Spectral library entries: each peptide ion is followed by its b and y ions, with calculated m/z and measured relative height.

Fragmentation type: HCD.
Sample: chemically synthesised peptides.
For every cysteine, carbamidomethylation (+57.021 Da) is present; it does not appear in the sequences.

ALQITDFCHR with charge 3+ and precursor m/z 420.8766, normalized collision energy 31
175.119  0.61 y1
185.128  0.55 b2
236.608  0.04 y3 2+
310.142  0.24 y4 2+
312.178  0.59 y2
313.187  0.23 b3
367.656  0.22 y5 2+
418.179  0.79 y6 2+
426.271  0.04 b4
472.209  0.34 y3
474.721  0.29 y7 2+
538.751  0.13 y8 2+
595.293  0.02 y9 2+
619.277  0.65 y4
734.304  0.41 y5
835.352  1.00 y6
948.436  0.11 y7
949.445  0.05 b8

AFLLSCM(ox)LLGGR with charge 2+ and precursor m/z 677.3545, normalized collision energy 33
175.119  0.50 y1
219.113  1.00 b2
289.162  0.40 y3
332.197  0.52 b3

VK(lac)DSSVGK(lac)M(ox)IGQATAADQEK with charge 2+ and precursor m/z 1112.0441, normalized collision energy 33
300.192  0.96 b2
415.219  0.50 b3
519.241  0.66 y4
590.278  0.73 y5
661.315  0.52 y6
762.363  0.44 y7
833.400  0.72 y8
1018.480  1.00 y10
1131.564  0.40 y11
1278.599  0.20 y12